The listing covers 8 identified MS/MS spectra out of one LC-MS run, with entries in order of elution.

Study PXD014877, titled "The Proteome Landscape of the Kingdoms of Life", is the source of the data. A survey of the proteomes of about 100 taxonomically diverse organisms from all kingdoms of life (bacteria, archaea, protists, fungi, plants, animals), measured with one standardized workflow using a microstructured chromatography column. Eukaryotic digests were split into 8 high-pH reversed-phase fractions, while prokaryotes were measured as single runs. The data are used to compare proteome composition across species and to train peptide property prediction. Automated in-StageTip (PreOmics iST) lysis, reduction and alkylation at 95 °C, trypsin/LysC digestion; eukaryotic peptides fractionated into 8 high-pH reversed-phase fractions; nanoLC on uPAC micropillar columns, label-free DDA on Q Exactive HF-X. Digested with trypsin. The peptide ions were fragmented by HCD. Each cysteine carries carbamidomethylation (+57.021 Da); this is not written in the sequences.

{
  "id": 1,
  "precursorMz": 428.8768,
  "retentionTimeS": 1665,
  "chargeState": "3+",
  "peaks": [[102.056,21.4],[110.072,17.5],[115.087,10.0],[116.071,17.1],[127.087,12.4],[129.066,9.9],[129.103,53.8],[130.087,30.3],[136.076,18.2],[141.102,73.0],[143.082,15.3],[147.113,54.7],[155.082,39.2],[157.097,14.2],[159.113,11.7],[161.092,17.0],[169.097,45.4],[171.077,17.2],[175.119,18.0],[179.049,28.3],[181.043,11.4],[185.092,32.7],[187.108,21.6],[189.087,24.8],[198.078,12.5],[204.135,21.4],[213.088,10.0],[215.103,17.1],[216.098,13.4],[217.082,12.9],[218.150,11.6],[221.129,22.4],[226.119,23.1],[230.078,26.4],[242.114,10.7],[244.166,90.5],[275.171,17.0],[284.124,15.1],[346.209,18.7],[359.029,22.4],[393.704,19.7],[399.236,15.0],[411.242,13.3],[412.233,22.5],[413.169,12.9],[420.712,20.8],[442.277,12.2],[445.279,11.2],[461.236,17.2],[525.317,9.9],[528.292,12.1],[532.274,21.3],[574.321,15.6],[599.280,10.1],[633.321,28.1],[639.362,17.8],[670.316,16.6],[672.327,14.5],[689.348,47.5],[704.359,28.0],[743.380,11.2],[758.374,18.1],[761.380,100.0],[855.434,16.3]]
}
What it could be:
  VDTNSENLGHAK (very strong)
Modifications: none | Bond coverage: 7 of 11 | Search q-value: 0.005 | Protein match: Bromodomain PHD finger transcription factor (BPTF, A0A8V1AHH6) | Taxon: Gallus gallus
Marked peaks: 102.056 E immonium; 110.072 H immonium; 129.103 y1-H2O; 130.087 y1-NH3; 147.113 y1; 187.108 a2; 215.103 b2; 218.150 y2; 412.233 y4; 413.169 b4-NH3; 525.317 y5; 639.362 y6; 855.434 y8

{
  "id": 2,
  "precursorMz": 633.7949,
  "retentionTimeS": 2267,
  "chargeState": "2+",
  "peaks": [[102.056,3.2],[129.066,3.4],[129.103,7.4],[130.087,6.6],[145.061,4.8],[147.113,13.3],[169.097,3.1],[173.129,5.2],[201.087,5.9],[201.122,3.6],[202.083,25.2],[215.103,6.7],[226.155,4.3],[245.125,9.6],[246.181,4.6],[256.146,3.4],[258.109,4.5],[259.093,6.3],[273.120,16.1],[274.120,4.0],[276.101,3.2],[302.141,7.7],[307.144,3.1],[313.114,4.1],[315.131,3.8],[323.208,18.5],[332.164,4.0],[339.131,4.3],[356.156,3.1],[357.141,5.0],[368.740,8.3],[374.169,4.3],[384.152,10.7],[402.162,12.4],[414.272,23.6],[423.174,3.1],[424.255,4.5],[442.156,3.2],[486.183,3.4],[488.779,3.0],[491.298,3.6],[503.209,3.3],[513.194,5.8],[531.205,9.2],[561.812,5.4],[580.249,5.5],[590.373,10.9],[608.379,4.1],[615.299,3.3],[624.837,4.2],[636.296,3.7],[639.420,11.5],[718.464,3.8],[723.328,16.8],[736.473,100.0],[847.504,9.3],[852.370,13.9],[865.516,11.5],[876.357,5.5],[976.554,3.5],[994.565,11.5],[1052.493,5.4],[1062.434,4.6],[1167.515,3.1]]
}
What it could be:
  VDSLESSETSGR (strong)
Modifications: none | Bond coverage: 5 of 11 | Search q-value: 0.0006 | Protein match: 5'-AMP-activated protein kinase beta-2 non-catalytic subunit transcript variant 2 (PRKAB2, Q156C7) | Taxon: Gallus gallus
Marked peaks: 102.056 E immonium; 215.103 b2; 636.296 y6; 723.328 y7; 852.370 y8; 1052.493 y10; 1167.515 y11
Another precursor seems to contribute: SGGAEEPPKPAVK, 2+, precursor 633.84. Ions: 145.061 b2; 147.113 y1; 202.083 b3; 246.181 y2; 273.120 b4; 402.162 b5; 414.272 y4; 531.205 b6; 639.420 y6; 736.473 y7; 865.516 y8; 994.565 y9

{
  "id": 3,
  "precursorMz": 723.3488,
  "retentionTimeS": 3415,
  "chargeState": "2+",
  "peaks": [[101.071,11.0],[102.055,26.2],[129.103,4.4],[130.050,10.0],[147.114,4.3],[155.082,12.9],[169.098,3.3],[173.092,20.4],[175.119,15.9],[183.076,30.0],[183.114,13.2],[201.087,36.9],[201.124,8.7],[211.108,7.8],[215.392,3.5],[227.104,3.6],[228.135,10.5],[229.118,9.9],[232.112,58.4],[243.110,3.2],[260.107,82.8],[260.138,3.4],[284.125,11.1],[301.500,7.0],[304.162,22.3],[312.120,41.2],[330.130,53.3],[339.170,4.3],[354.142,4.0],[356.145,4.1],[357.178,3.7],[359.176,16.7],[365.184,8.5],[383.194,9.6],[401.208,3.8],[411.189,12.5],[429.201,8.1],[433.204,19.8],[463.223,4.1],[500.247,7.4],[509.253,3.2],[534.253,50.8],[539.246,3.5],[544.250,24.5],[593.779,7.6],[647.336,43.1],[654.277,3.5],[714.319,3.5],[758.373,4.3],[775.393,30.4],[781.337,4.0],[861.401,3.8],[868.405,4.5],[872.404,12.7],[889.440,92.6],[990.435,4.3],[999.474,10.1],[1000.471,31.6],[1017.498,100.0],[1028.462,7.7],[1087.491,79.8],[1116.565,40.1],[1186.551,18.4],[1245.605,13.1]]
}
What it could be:
  EAEVQNQLTEER (very strong)
Modifications: none | Bond coverage: 10 of 11 | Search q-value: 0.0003
Marked peaks: 101.071 Q immonium; 102.055 a1; 173.092 a2; 175.119 y1; 183.076 b2-H2O; 201.087 b2; 201.124 int(EV-CO); 211.108 int(EV-H2O); 228.135 int(VQ); 229.118 int(EV); 243.110 int(QN); 304.162 y2; 312.120 b3-H2O; 330.130 b3; 339.170 int(EVQ-H2O); 357.178 int(EVQ); 411.189 b4-H2O; 429.201 b4; 433.204 y3; 500.247 y8-H2O²⁺; 509.253 y8²⁺; 534.253 y4; 539.246 b5-H2O; 647.336 y5; 654.277 b6-NH3; 758.373 y6-NH3; 775.393 y6; 872.404 y7-NH3; 889.440 y7; 1000.471 y8-NH3; 1017.498 y8; 1116.565 y9; 1245.605 y10
Another precursor seems to contribute: CVVPEEENAEAAK, 2+, precursor 723.33. Ions: 147.114 y1; 260.107 b2; 359.176 b3; 861.401 y8; 990.435 y9; 1087.491 y10

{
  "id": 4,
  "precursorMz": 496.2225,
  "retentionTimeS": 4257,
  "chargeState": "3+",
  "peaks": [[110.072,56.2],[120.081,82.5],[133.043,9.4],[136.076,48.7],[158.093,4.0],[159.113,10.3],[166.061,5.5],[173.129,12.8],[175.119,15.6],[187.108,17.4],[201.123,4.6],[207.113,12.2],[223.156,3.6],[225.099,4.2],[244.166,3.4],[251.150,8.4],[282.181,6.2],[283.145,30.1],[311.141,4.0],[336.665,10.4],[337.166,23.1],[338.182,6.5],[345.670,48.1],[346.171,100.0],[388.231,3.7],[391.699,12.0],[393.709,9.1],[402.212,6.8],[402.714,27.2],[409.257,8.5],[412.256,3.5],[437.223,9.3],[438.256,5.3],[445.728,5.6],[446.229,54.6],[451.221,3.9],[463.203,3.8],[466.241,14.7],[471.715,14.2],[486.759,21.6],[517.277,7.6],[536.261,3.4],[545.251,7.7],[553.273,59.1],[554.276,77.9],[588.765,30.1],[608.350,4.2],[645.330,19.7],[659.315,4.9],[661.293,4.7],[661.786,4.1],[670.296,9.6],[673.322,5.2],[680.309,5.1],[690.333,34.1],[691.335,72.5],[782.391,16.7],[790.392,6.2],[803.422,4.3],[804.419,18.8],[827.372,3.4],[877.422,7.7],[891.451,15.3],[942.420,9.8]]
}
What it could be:
  FYSFCHQENVR (very strong)
Modifications: only the fixed ones | Bond coverage: 9 of 10 | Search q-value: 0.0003 | Protein match: DnaJ homolog subfamily C member 10 (DNAJC10, A0A8V0ZPK3) | Taxon: Gallus gallus
Marked peaks: 110.072 H immonium; 120.081 F immonium; 133.043 C(cam) immonium; 136.076 Y immonium; 158.093 y1-NH3; 175.119 y1; 283.145 a2; 311.141 b2; 388.231 y3; 391.699 y6²⁺; 463.203 y7-NH3²⁺; 471.715 y7²⁺; 517.277 y4; 545.251 y8²⁺; 588.765 y9²⁺; 645.330 y5; 661.293 y10-H2O²⁺; 661.786 y10-NH3²⁺; 670.296 y10²⁺; 782.391 y6; 942.420 y7

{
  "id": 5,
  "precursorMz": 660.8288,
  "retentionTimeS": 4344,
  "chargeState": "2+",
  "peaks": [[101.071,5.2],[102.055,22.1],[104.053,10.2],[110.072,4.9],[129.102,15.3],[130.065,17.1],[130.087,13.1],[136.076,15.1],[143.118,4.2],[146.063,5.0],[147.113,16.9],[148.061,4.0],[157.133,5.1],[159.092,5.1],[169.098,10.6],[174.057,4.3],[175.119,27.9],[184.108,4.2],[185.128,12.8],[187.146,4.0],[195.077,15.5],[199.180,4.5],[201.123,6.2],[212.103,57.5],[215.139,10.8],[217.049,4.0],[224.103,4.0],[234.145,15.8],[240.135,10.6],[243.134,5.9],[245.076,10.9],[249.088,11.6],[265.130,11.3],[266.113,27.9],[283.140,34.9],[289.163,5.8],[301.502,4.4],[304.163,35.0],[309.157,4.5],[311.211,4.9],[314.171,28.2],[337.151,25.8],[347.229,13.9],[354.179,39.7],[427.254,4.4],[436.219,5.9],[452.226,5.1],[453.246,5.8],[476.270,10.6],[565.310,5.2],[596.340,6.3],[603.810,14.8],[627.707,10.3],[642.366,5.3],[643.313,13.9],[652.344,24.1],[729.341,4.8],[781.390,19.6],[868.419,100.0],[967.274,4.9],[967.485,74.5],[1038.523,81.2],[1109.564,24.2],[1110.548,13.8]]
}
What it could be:
  NPAAVSESLYNR (very strong)
Modifications: none | Bond coverage: 11 of 11 | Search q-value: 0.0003 | Protein match: Transferrin receptor protein 1 (TFRC, Q90997) | Taxon: Gallus gallus
Marked peaks: 102.055 E immonium; 136.076 Y immonium; 169.098 int(PA); 175.119 y1; 184.108 a2; 195.077 b2-NH3; 201.123 int(SL); 212.103 b2; 240.135 int(PAA); 265.130 b3-H2O; 266.113 b3-NH3; 283.140 b3; 289.163 y2; 337.151 b4-NH3; 354.179 b4; 436.219 b5-NH3; 452.226 y3; 453.246 b5; 565.310 y4; 603.810 y11²⁺; 652.344 y5; 781.390 y6; 868.419 y7; 967.485 y8; 1038.523 y9; 1109.564 y10

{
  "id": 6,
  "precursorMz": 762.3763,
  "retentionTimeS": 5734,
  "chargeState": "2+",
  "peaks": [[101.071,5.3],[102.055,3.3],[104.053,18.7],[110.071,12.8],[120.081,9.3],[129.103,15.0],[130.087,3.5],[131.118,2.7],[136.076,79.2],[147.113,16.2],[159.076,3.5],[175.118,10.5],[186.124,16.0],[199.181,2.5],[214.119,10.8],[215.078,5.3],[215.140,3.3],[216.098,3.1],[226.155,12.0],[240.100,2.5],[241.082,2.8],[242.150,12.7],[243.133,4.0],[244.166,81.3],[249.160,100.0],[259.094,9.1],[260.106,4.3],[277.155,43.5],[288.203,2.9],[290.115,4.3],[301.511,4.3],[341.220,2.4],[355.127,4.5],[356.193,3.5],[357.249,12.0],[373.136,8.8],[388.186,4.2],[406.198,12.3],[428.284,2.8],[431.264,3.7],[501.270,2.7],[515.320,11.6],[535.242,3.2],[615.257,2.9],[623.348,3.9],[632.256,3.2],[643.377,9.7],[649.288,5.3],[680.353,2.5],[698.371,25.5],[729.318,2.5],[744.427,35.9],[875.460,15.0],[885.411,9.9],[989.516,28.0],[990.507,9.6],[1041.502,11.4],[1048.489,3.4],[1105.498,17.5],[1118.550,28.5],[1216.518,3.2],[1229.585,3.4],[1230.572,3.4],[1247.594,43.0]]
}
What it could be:
  YLEENMTQSALPK (very strong)
Modifications: none | Bond coverage: 11 of 12 | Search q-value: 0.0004 | Protein match: Obg-like ATPase 1 (OLA1, Q5ZM25) | Taxon: Gallus gallus
Marked peaks: 101.071 Q immonium; 102.055 E immonium; 104.053 M immonium; 129.103 y1-H2O; 130.087 y1-NH3; 136.076 Y immonium; 147.113 y1; 159.076 int(SA); 215.140 int(LE-CO); 216.098 int(QS); 226.155 y2-H2O; 241.082 int(EE-H2O); 243.133 int(LE); 244.166 y2; 249.160 a2; 259.094 int(EE); 277.155 b2; 355.127 int(EEN-H2O); 357.249 y3; 373.136 int(EEN); 388.186 b3-H2O; 406.198 b3; 428.284 y4; 515.320 y5; 535.242 b4; 632.256 b5-NH3; 643.377 y6; 649.288 b5; 744.427 y7; 875.460 y8; 989.516 y9; 1118.550 y10; 1229.585 y11-H2O; 1230.572 y11-NH3; 1247.594 y11

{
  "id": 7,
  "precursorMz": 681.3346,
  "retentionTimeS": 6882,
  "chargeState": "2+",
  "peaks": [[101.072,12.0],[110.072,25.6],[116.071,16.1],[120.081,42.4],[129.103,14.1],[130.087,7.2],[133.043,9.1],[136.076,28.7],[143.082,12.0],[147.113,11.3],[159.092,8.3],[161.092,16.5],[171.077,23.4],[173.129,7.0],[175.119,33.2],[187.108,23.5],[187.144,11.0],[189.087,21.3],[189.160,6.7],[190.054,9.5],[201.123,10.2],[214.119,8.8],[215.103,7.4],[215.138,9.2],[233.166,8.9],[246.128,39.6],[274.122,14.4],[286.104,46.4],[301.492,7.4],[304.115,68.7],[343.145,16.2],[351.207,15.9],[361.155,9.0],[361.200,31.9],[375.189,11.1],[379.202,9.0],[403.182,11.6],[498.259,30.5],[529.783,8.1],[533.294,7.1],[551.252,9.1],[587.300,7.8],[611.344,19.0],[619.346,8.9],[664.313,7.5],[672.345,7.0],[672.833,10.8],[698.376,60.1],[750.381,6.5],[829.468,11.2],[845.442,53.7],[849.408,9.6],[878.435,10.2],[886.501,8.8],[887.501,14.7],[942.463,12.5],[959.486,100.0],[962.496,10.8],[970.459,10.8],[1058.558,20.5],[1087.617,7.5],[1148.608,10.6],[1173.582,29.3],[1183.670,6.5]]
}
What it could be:
  STDVNFSLHWR (very strong)
Modifications: none | Bond coverage: 9 of 10 | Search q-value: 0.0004 | Protein match: Histone PARylation factor 1 (HPF1, A0A8V0Y6A5) | Taxon: Gallus gallus
Marked peaks: 110.072 H immonium; 120.081 F immonium; 159.092 W immonium; 161.092 a2; 171.077 b2-H2O; 173.129 int(SL-CO); 175.119 y1; 187.108 int(DV-CO); 189.087 b2; 201.123 int(SL); 214.119 int(VN); 215.103 int(DV); 286.104 b3-H2O; 304.115 b3; 361.200 y2; 375.189 a4; 403.182 b4; 498.259 y3; 529.783 y8²⁺; 587.300 y9²⁺; 611.344 y4; 698.376 y5; 845.442 y6; 942.463 y7-NH3; 959.486 y7; 1058.558 y8; 1173.582 y9

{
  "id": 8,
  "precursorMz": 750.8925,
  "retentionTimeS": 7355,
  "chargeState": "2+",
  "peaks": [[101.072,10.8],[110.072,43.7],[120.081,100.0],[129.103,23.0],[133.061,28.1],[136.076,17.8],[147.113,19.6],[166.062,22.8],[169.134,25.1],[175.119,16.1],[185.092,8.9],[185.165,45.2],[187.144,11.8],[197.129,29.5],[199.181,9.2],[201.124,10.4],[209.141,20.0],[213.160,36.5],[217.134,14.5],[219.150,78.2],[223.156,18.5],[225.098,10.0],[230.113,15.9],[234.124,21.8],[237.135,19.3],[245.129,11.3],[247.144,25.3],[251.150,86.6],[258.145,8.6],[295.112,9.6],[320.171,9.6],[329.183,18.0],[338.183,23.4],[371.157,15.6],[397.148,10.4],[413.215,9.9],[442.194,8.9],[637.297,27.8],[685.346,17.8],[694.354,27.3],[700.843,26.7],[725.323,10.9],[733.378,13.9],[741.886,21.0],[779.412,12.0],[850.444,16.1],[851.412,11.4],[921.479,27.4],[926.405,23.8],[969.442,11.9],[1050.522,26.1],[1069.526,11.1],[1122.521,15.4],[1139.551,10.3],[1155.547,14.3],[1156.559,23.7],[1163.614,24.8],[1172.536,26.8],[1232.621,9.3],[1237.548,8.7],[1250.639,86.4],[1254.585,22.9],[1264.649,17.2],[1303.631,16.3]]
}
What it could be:
  LHSLEAAFSELQR (very strong)
Modifications: none | Bond coverage: 8 of 12 | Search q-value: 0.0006 | Protein match: Structural maintenance of chromosomes protein 2 (SMC2, Q90988) | Taxon: Gallus gallus
Marked peaks: 101.072 Q immonium; 110.072 H immonium; 120.081 F immonium; 175.119 y1; 223.156 a2; 251.150 b2; 320.171 b3-H2O; 338.183 b3; 685.346 y12-H2O²⁺; 694.354 y12²⁺; 741.886 precursor-H2O²⁺; 779.412 y6; 850.444 y7; 921.479 y8; 1050.522 y9; 1163.614 y10; 1232.621 y11-H2O; 1250.639 y11